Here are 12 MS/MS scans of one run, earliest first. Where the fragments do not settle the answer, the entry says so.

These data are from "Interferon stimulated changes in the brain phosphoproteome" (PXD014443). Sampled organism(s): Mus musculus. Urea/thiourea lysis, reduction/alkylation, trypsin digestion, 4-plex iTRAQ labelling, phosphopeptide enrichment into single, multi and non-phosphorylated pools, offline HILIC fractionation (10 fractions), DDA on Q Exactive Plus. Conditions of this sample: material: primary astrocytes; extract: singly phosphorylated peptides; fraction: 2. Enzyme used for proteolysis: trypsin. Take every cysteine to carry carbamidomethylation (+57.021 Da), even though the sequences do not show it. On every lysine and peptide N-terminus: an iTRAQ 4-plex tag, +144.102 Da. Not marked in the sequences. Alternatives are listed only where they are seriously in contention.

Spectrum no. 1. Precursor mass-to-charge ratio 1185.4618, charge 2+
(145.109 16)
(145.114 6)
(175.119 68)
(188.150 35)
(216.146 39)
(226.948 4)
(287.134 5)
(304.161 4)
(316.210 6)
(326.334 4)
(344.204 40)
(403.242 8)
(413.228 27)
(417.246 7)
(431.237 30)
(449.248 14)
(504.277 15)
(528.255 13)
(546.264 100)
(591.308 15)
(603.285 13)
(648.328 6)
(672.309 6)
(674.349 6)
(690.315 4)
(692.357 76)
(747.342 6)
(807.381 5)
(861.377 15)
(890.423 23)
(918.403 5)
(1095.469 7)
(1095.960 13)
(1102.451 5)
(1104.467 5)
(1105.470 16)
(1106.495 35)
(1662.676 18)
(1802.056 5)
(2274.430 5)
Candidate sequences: {"AQSN[+0.9840]GS[+79.9663]GNGSDSEM[+15.9949]DTSSLER": "high"}
Annotated peaks: 145.11 (intact tag) | 175.12 (y1) | 188.15 (a1) | 216.15 (b1) | 287.13 (y2-NH3) | 304.16 (y2) | 316.21 (a2) | 344.20 (b2) | 403.24 (a3) | 413.23 (b3-H2O) | 417.25 (y3) | 431.24 (b3) | 504.28 (y4) | 528.26 (b4-H2O) | 546.26 (b4) | 591.31 (y5) | 603.29 (b5) | 672.31 (b6-H3PO4) | 674.35 (y6-H2O) | 692.36 (y6) | 807.38 (y7) | 890.42 (y8-CH4SO) | 1102.45 (b11-H3PO4) | 1106.50 (y10-CH4SO)

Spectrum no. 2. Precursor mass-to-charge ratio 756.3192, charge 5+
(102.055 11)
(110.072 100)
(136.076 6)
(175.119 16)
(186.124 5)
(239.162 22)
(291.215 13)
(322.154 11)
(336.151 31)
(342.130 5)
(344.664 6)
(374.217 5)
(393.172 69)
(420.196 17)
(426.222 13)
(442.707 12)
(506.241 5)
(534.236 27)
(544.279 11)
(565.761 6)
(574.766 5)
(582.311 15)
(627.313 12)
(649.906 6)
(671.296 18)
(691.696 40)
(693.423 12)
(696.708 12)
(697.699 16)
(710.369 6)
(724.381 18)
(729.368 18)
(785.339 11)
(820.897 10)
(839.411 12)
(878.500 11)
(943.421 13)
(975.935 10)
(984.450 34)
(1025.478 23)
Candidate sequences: {"EMEHNVEETY[+79.9663]GEHPDDKNNDGEEQGVHNR isolated at M+1": "moderate", "EMEHNVEET[+79.9663]YGEHPDDKNNDGEEQGVHNR isolated at M+1": "very low"}
Annotated peaks (top candidate): 102.06 (imm(E)) | 110.07 (imm(H)) | 136.08 (imm(Y)) | 175.12 (y1) | 336.15 (b4++) | 393.17 (b5++) | 426.22 (y3) | 442.71 (b6++) | 506.24 (a3) | 534.24 (b3) | 582.31 (y5) | 671.30 (b4) | 710.37 (y6) | 785.34 (b5) | 820.90 (y13++) | 839.41 (y7) | 975.94 (y16-NH3++) | 984.45 (y16++) | 1025.48 (y9)

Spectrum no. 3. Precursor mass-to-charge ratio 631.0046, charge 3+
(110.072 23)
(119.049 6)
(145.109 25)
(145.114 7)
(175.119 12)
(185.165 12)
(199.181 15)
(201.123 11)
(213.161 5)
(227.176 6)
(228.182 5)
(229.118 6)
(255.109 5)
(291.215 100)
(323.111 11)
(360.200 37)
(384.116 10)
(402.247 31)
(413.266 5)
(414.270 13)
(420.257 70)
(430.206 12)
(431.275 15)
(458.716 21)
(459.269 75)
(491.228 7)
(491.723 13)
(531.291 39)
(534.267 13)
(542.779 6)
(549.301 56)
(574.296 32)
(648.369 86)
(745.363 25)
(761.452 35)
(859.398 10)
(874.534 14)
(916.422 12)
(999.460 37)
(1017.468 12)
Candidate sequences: {"SQVN[+0.9840]GNNGTLIVEEK": "very high"}
Annotated peaks: 145.11 (intact tag) | 185.17 (internal-IV-CO) | 199.18 (internal-LI-CO) | 201.12 (internal-VE-CO) | 213.16 (internal-IV) | 227.18 (internal-LI) | 229.12 (internal-VE) | 291.22 (y1) | 360.20 (b2) | 402.25 (y2-H2O) | 420.26 (y2) | 431.28 (a3) | 459.27 (b3) | 531.29 (y3-H2O) | 549.30 (y3) | 574.30 (b4) | 648.37 (y4) | 745.36 (b6) | 761.45 (y5) | 859.40 (b7) | 874.53 (y6) | 916.42 (b8) | 999.46 (b9-H2O) | 1017.47 (b9)

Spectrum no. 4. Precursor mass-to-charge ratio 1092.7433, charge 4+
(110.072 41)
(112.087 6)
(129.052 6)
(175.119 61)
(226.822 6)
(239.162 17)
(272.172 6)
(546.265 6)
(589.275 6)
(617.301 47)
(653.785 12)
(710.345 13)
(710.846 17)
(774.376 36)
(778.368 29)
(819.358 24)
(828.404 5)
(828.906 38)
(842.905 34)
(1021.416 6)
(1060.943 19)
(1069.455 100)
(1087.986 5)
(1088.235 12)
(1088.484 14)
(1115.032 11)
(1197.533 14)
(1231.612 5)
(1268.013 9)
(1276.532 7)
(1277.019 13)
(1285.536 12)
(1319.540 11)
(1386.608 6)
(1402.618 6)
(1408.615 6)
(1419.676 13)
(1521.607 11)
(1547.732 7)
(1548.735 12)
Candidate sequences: {"GSSTSVDNRELEQHIQTSDPENFQSEERSDSDVNNDR isolated at M+2": "high"}
Annotated peaks: 110.07 (imm(H)) | 112.09 (imm(R-NH3)) | 175.12 (y1) | 546.27 (b5-H2O) | 589.28 (b10++) | 617.30 (y5) | 653.79 (y11++) | 710.35 (b12++) | 710.85 (b12++ M+1) | 774.38 (b13++) | 778.37 (b7) | 819.36 (y7) | 842.91 (b14++) | 1021.42 (y9) | 1060.94 (y18-NH3++) | 1069.46 (y18++) | 1087.99 (precursor-NH3++++) | 1088.24 (precursor-NH3++++ M+1) | 1088.48 (precursor-NH3++++ M+2) | 1115.03 (b19++) | 1276.53 (y22-NH3++) | 1419.68 (b12) | 1547.73 (b13) | 1548.74 (b13 M+1)

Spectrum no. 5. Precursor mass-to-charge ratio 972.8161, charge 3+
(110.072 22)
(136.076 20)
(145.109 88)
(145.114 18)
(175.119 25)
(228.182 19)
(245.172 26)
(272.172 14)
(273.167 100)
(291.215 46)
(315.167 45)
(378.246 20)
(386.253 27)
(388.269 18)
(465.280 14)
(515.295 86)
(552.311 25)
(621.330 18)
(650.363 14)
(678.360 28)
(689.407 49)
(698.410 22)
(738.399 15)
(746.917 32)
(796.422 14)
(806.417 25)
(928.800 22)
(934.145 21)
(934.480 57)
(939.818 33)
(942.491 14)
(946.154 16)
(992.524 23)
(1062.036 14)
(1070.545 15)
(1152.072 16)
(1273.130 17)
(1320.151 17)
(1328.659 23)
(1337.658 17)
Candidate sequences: {"QLEYQQFEDDKLSQRS[+79.9663]SSSK isolated at M+1": "moderate", "QLEYQQFEDDKLS[+79.9663]QRSSSSK isolated at M+1": "very low", "QLEYQQFEDDKLSQRSS[+79.9663]SSK isolated at M+1": "very low"}
Annotated peaks (top candidate): 136.08 (imm(Y)) | 145.11 (intact tag) | 245.17 (a1) | 273.17 (b1) | 291.22 (y1) | 378.25 (y2) | 386.25 (b2) | 465.28 (y3) | 515.30 (b3) | 552.31 (y4) | 621.33 (y5-H3PO4) | 650.36 (a4) | 678.36 (b4) | 689.41 (y10-H3PO4++) | 738.40 (y10++) | 746.92 (y11-H3PO4++) | 806.42 (b5) | 934.48 (b6) | 939.82 (precursor-H3PO4+++) | 942.49 (y14-H3PO4++) | 992.52 (y8-H3PO4) | 1070.55 (y16-H3PO4++) | 1152.07 (y17-H3PO4++)

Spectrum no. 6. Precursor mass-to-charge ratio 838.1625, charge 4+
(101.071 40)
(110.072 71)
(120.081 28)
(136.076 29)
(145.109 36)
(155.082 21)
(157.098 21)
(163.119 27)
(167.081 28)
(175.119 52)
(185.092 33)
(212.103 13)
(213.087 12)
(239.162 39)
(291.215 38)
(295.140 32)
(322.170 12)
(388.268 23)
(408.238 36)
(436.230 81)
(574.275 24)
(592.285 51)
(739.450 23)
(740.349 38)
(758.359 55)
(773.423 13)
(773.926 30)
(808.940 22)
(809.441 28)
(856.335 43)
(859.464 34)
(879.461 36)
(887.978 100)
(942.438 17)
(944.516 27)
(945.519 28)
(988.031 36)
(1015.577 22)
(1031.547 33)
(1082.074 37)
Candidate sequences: {"SGFSS[+79.9663]PSPSQTSSLGTAFTQHHRPVITGPR isolated at M+1": "moderate", "SGFS[+79.9663]SPSPSQTSSLGTAFTQHHRPVITGPR isolated at M+1": "very low"}
Annotated peaks (top candidate): 101.07 (imm(Q)) | 110.07 (imm(H)) | 120.08 (imm(F)) | 145.11 (intact tag) | 155.08 (internal-GP) | 157.10 (internal-PS-CO) | 167.08 (internal-PS-H2O) | 175.12 (y1) | 185.09 (internal-PS) | 408.24 (a3) | 436.23 (b3) | 592.29 (b5-H3PO4) | 739.45 (y7) | 773.42 (y13++) | 773.93 (y13++ M+1) | 808.94 (y14++) | 809.44 (y14++ M+1) | 856.34 (b7-H2O) | 859.46 (y15++) | 879.46 (y16-NH3++) | 887.98 (y16++) | 944.52 (y17++) | 988.03 (y18++) | 1015.58 (y9-NH3) | 1031.55 (y19++) | 1082.07 (y20++)

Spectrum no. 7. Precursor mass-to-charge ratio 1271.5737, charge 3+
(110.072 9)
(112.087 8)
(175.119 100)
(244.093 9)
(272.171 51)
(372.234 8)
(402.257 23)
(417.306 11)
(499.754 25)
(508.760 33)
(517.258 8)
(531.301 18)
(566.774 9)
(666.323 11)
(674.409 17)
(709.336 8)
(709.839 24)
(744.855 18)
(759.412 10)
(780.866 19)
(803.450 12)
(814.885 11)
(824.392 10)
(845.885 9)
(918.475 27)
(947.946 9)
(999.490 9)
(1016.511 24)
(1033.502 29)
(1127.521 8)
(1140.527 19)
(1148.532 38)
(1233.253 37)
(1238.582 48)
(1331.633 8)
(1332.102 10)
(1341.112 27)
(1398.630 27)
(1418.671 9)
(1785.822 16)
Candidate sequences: {"KQEEDDS[+79.9663]LSDAGTYTIETEAQDQEVEEARR isolated at M+2": "low", "KQEEDDSLS[+79.9663]DAGTYTIETEAQDQEVEEARR isolated at M+2": "very low", "KQEEDDS[+79.9663]LSDAGTYTIETEAQ[+0.9840]DQEVEEARR isolated at M+1": "very low"}
Annotated peaks (top candidate): 112.09 (imm(R-NH3)) | 175.12 (y1) | 244.09 (internal-QD) | 402.26 (y3) | 417.31 (b1) | 499.75 (y8-H2O++) | 508.76 (y8++) | 517.26 (b6++) | 531.30 (y4) | 674.41 (b3) | 709.34 (b10-H3PO4++) | 709.84 (b10-H3PO4++ M+1) | 744.86 (b11-H3PO4++) | 759.41 (y6) | 780.87 (y13++) | 803.45 (b4) | 918.48 (b5) | 999.49 (y8-NH3) | 1016.51 (y8) | 1033.50 (b6) | 1127.52 (b18-H3PO4++) | 1148.53 (y20++) | 1785.82 (y15-NH3)

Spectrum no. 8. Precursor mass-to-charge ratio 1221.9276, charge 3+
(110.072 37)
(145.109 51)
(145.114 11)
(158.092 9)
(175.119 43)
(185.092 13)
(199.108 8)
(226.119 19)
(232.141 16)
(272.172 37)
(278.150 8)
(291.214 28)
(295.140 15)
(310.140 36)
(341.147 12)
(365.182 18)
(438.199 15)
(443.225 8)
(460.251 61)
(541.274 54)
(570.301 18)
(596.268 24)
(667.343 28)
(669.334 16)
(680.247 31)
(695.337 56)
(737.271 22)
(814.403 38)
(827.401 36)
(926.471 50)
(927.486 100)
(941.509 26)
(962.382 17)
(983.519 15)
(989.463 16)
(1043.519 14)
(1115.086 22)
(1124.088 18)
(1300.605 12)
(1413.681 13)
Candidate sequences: {"SPPDQSAVPNT[+79.9663]PPST[+79.9663]PVKLEEDLPQEPTSR isolated at M+2": "low", "SPPDQSAVPNT[+79.9663]PPS[+79.9663]TPVKLEEDLPQEPTSR isolated at M+2": "very low", "SPPDQSAVPNTPPS[+79.9663]T[+79.9663]PVKLEEDLPQEPTSR isolated at M+2": "very low"}
Annotated peaks (top candidate): 145.11 (intact tag) | 158.09 (y1-NH3) | 175.12 (y1) | 185.09 (internal-PS) | 199.11 (internal-PT) | 226.12 (internal-PQ) | 232.14 (b1) | 310.14 (internal-PPD) | 341.15 (internal-PDQ) | 438.20 (internal-PPDQ) | 443.23 (y4-NH3) | 460.25 (y4) | 541.27 (b4) | 596.27 (internal-PPDQSA) | 669.33 (b5) | 814.40 (y7) | 827.40 (b7) | 926.47 (b8) | 927.49 (y8) | 941.51 (y15++) | 1300.61 (y11) | 1413.68 (y12)

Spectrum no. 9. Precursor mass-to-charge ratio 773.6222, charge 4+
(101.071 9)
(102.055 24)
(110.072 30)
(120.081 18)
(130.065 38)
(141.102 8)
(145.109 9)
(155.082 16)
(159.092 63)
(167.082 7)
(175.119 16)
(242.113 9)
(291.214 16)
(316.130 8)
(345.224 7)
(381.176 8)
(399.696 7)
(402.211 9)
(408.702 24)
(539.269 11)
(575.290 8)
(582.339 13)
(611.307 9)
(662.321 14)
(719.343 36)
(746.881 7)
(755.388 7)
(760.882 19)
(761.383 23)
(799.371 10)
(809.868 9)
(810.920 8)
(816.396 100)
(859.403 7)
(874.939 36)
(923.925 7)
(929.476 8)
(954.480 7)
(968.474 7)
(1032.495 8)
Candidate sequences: {"EQHQES[+79.9663]LRSLGEVEWELPGSGSQQR isolated at M+1": "low", "EQHQESLRS[+79.9663]LGEVEWELPGSGSQQR isolated at M+1": "low"}
Annotated peaks (top candidate): 101.07 (imm(Q)) | 102.06 (imm(E)) | 110.07 (imm(H)) | 145.11 (intact tag) | 155.08 (internal-PG) | 159.09 (imm(W)) | 175.12 (y1) | 242.11 (internal-PGS) | 316.13 (internal-EW) | 399.70 (y8-H2O++) | 402.21 (b2) | 408.70 (y8++) | 539.27 (b3) | 575.29 (y5) | 611.31 (b9-H3PO4++) | 662.32 (y6) | 719.34 (y7) | 760.88 (b12-H3PO4++) | 761.38 (b12-H3PO4++ M+1) | 799.37 (y8-NH3) | 809.87 (b12++) | 816.40 (y8) | 859.40 (b13++) | 874.94 (b14-H3PO4++) | 923.93 (b14++) | 929.48 (y9) | 1032.50 (b16-H3PO4++)

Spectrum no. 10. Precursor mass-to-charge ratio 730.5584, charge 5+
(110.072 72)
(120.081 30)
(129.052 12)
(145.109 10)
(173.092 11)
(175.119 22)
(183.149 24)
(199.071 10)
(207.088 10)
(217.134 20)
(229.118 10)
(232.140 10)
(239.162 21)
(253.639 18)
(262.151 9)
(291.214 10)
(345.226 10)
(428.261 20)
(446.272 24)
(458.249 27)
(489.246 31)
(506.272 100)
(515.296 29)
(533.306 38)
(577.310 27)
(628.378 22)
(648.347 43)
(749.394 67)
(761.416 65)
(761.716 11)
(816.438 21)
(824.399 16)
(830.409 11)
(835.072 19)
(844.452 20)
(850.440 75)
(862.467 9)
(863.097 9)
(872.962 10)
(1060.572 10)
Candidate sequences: {"SLTSLDTALAELRDNHSQADHS[+79.9663]PLTTAAPFSR isolated at M+2": "moderate", "SLTSLDTALAELRDNHS[+79.9663]QADHSPLTTAAPFSR isolated at M+2": "very low"}
Annotated peaks (top candidate): 110.07 (imm(H)) | 120.08 (imm(F)) | 145.11 (intact tag) | 173.09 (internal-TA) | 175.12 (y1) | 229.12 (internal-LD) | 232.14 (b1) | 253.64 (y4++) | 262.15 (y2) | 345.23 (b2) | 428.26 (b3-H2O) | 446.27 (b3) | 489.25 (y4-NH3) | 506.27 (y4) | 515.30 (b4-H2O) | 533.31 (b4) | 577.31 (y5) | 628.38 (b5-H2O) | 648.35 (y6) | 749.39 (y7) | 761.42 (b6) | 761.72 (b20+++) | 844.45 (b7-H2O) | 850.44 (y8) | 862.47 (b7) | 872.96 (b15++) | 1060.57 (y10)

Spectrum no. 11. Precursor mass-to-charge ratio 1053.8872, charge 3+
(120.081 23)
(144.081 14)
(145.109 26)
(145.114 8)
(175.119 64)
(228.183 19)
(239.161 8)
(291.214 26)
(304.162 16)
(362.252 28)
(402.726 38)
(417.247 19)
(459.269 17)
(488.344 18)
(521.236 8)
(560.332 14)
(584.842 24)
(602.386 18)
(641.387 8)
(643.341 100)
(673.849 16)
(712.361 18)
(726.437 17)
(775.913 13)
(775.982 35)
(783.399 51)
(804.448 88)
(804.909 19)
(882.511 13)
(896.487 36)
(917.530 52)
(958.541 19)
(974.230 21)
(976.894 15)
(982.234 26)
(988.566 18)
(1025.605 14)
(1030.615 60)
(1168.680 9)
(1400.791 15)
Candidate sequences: {"AKNSDLLTS[+79.9663]PDVGLLKLAS[+79.9663]PELER isolated at M+1": "high", "AKNSDLLT[+79.9663]SPDVGLLKLAS[+79.9663]PELER isolated at M+1": "very low"}
Annotated peaks (top candidate): 145.11 (intact tag) | 175.12 (y1) | 304.16 (y2) | 402.73 (b5++) | 417.25 (y3) | 459.27 (b6++) | 488.34 (b2) | 584.84 (y9-H3PO4++) | 602.39 (b3) | 641.39 (y10-H3PO4++) | 643.34 (y5) | 712.36 (y6-H3PO4) | 726.44 (y12-H3PO4++) | 783.40 (y7-H3PO4) | 804.45 (b5) | 896.49 (y8-H3PO4) | 917.53 (b6) | 1030.62 (b7) | 1168.68 (y9-H3PO4)

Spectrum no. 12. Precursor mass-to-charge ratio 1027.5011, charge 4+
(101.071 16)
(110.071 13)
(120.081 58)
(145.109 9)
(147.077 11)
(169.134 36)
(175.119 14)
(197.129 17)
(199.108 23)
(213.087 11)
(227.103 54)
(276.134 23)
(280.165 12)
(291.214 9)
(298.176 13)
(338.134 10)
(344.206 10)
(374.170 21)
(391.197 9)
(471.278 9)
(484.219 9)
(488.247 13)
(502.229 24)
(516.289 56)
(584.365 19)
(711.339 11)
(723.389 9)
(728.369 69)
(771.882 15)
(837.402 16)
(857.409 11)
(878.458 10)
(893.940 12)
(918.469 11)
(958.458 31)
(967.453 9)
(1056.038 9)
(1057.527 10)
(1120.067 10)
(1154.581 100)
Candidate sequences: {"TRS[+79.9663]LPVHTSPQNMLM[+15.9949]FQQPEFQLPVTEPDINNR isolated at M+2": "low", "T[+79.9663]RSLPVHTSPQNMLM[+15.9949]FQQPEFQLPVTEPDINNR isolated at M+2": "very low"}
Annotated peaks (top candidate): 101.07 (imm(Q)) | 110.07 (imm(H)) | 120.08 (imm(F)) | 145.11 (intact tag) | 169.13 (internal-PV-CO) | 175.12 (y1) | 197.13 (internal-PV) | 199.11 (internal-PE-CO) | 213.09 (internal-PD) | 227.10 (internal-PE) | 276.13 (internal-FQ) | 280.17 (internal-PVT-H2O) | 298.18 (internal-PVT) | 374.17 (internal-PEF) | 471.28 (b3-H3PO4) | 502.23 (internal-QPEF) | 516.29 (y4) | 584.37 (b4-H3PO4) | 711.34 (y6-NH3) | 728.37 (y6) | 771.88 (b12++) | 837.40 (b13++) | 857.41 (y7) | 878.46 (b6) | 893.94 (b14++) | 918.47 (b15-H3PO4++) | 958.46 (y8) | 967.45 (b15++) | 1056.04 (b17-H3PO4++) | 1057.53 (y9) | 1120.07 (b18-H3PO4++) | 1154.58 (y10)